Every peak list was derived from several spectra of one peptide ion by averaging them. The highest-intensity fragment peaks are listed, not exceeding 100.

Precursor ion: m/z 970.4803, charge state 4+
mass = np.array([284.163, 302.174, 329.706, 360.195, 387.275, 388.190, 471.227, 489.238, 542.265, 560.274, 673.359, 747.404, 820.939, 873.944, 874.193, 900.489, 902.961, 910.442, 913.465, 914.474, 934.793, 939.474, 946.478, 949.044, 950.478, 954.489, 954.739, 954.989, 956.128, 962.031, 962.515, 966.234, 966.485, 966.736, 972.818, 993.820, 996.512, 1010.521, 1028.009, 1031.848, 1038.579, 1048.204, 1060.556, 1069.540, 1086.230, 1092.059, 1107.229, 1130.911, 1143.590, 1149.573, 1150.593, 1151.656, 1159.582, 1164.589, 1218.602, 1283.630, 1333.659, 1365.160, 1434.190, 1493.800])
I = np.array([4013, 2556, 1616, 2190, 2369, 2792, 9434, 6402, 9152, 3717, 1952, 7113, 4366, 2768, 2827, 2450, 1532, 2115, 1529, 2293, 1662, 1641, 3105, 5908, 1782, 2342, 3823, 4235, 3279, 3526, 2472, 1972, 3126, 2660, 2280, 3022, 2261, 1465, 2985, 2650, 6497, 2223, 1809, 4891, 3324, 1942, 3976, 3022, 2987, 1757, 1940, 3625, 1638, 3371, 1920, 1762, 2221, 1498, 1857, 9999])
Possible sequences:
1. Q(pyro)YITALNIIHYMHDKYSYEASLM(ox)ALHDRDVIR | fairly confident
Modifications: cyclisation to pyroglutamate on Q1 and oxidation on M23; Molecular formula: C174H264N46O51S2; Theoretical neutral mass: 3877.8920 Da; Cleavages seen: 15 of 31; Order taken from the database: Q1-I3, N7-I8, M12-H13, Y18-D27, R28-D29, V30-R32
Annotation: 329.706 (y5++), 360.195 (a3), 387.275 (y3), 388.190 (b3), 471.227 (b4-H2O), 489.238 (b4), 542.265 (b5-H2O), 560.274 (b5), 673.359 (b6), 900.489 (b8), 902.961 (y15++), 910.442 (y22+++), 914.474 (y16-CH4SO++), 946.478 (y16++), 954.489 (precursor-CH4SO++++), 954.739 (precursor-CH4SO++++ isotope), 954.989 (precursor-CH4SO++++ 2nd isotope), 956.128 (y23+++), 966.234 (precursor-NH3++++), 966.485 (precursor-NH3++++ isotope), 966.736 (precursor-NH3++++ 2nd isotope), 993.820 (y24+++), 1028.009 (y17++), 1069.540 (y26+++), 1092.059 (y18++), 1107.229 (y27+++), 1130.911 (y28+++), 1149.573 (y19++), 1164.589 (y29+++), 1283.630 (y21++), 1365.160 (y22++)

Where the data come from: The sample is from Escherichia coli. MS/MS fragmentation: HCD.